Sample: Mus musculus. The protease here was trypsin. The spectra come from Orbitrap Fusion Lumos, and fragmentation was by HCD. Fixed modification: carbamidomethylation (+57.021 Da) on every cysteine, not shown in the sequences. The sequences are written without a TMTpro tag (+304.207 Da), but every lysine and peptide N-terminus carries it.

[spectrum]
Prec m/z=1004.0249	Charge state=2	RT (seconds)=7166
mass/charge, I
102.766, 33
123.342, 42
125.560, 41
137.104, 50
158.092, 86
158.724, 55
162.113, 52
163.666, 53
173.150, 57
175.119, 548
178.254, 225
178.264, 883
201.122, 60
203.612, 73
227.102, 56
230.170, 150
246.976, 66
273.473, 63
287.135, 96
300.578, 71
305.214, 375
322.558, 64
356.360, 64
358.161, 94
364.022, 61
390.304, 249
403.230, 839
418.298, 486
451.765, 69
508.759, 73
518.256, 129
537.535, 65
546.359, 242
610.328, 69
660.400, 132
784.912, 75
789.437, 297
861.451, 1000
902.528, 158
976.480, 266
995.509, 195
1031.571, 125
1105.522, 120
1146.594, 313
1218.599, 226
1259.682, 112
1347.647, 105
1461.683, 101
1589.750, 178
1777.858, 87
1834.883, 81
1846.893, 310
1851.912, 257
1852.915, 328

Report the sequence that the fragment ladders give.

The precursor at m/z 1004.0249, charge 2+, has a neutral mass of 2006.035 Da.

y series from the C-terminal end, starting value H2O + H+ (19.018):
y1 175.119: +156.101 = R
y3 403.230: +228.111 = a gap that fits D + L/I, or E + V, or M + P (order open)
y4 518.256: +115.026 = D
y 861.451: +343.195 = an open gap
y 976.480: +115.029 = D
y 1105.522: +129.042 = E
y 1218.599: +113.077 = L/I
y 1347.647: +129.048 = E
y 1461.683: +114.036 = N
y 1589.750: +128.067 = Q
From the final y ion to the whole peptide (MH+): 417.29 = L/I with the terminal +304.21

b ions read from the N-terminal end; the starting point is a proton (1.007):
b1 418.298: +417.291 = L/I with the terminal +304.21
b2 546.359: +128.061 = Q
b3 660.400: +114.041 = N
b4 789.437: +129.037 = E
b5 902.528: +113.091 = L/I
b6 1031.571: +129.043 = E
b7 1146.594: +115.023 = D
b8 1259.682: +113.088 = L/I

Given the precursor mass, the b ion at 1259.682 and the y ion at 518.256 break bonds that are 230.11 apart: a gap that fits M + V (order open)

Sequence with mass gaps: LQNELEDL(230.11 Da)D(228.111 Da)R. Mass does not tell L from I, so L stands for either.

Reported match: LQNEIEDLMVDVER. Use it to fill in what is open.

Gap 230.11 -> MV (230.109)
Gap 228.111 -> VE (228.111)
Total: 2006.031 Da calculated, 2006.035 Da from the precursor.

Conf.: secure, 99%
Fragment matches: y1 = 175.119, y3 = 403.230, y4 = 518.256, y7 = 861.451, y8 = 976.480, y9 = 1105.522, y10 = 1218.599, y11 = 1347.647, y12 = 1461.683, y13 = 1589.750, b1 = 418.298, b2 = 546.359, b3 = 660.400, b4 = 789.437, b5 = 902.528, b6 = 1031.571, b7 = 1146.594, b8 = 1259.682, y1-NH3 = 158.092, y2-NH3 = 287.135, a1 = 390.304, parent-NH3++ = 995.509, internal-IED = 358.161, intact tag = 305.214